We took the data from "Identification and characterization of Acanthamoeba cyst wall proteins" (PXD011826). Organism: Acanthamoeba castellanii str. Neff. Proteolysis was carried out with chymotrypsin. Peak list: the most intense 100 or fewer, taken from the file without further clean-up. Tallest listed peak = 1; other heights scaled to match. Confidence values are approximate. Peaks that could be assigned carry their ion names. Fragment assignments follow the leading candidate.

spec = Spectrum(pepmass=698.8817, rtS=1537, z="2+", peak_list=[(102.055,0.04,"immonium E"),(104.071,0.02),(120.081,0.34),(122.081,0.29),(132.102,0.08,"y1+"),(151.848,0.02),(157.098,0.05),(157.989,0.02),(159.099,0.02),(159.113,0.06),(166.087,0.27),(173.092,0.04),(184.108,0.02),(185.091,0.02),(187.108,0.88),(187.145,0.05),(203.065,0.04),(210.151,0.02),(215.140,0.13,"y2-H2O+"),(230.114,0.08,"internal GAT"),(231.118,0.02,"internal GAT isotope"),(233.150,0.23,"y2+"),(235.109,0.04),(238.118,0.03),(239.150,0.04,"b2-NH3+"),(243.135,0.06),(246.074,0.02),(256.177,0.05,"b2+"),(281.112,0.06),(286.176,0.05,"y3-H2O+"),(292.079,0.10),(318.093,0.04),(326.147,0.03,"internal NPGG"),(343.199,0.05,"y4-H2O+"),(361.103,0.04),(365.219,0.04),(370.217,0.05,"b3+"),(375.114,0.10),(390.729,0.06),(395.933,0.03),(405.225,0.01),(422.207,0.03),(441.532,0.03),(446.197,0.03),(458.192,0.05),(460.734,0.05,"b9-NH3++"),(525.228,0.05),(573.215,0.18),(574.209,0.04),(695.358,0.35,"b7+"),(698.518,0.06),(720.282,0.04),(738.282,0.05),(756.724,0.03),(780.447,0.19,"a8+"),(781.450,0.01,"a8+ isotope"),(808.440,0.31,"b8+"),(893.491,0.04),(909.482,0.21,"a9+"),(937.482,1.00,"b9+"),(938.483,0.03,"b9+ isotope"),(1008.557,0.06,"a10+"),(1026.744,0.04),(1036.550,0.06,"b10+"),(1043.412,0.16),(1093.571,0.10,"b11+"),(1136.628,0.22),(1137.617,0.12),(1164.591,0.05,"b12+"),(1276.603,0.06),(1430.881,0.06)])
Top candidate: VRNPGGNIEVGATL - secure, 99%
Chemical formula: C59H101N19O20
Backbone bonds with an ion: 9 of 13
Cleavage: one end was not made by the enzyme